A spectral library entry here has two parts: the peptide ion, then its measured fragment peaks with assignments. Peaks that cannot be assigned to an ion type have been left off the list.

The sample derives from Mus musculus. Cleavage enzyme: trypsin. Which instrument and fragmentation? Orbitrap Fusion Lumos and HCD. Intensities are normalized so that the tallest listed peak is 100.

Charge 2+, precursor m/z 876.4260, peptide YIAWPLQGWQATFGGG
159.091(43) [immonium W]
183.148(15) [int(PL-CO)]
190.081(15) [y3]
205.096(27) [int(FG)]
211.143(14) [int(PL)]
221.127(33) [int(TF-CO)]
230.127(16) [int(AW-CO)]
249.122(20) [int(TF)]
249.158(93) [a2]
258.122(21) [int(AW)]
277.153(99) [b2]
337.149(39) [y4]
339.201(55) [int(PLQ)]
348.190(100) [b3]
372.165(22) [int(QGW)]
396.222(15) [int(PLQG)]
438.196(12) [y5]
506.274(33) [a4]
534.268(35) [b4]
582.300(25) [int(PLQGW)]
710.358(42) [int(PLQGWQ)]
872.459(14) [b7]
929.481(13) [b8]
1218.584(15) [y12]
Probability correct: 0.99

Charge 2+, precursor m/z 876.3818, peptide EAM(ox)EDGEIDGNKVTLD
187.143(28) [int(TL-CO)]
215.138(39) [int(TL)]
247.127(29) [y2]
277.083(26) [int(M(ox)E)]
330.110(100) [b3-H2O]
348.120(26) [b3]
392.110(17) [int(M(ox)ED)]
459.153(30) [b4-H2O]
574.178(41) [b5-H2O]
728.391(26) [y7-H2O]
746.403(29) [y7]
760.242(20) [b7-H2O]
778.248(20) [b7]
861.425(31) [y8]
873.317(13) [b8-H2O]
974.508(21) [y9]
1160.575(18) [y11]
1275.597(15) [y12]
Probability correct: 0.99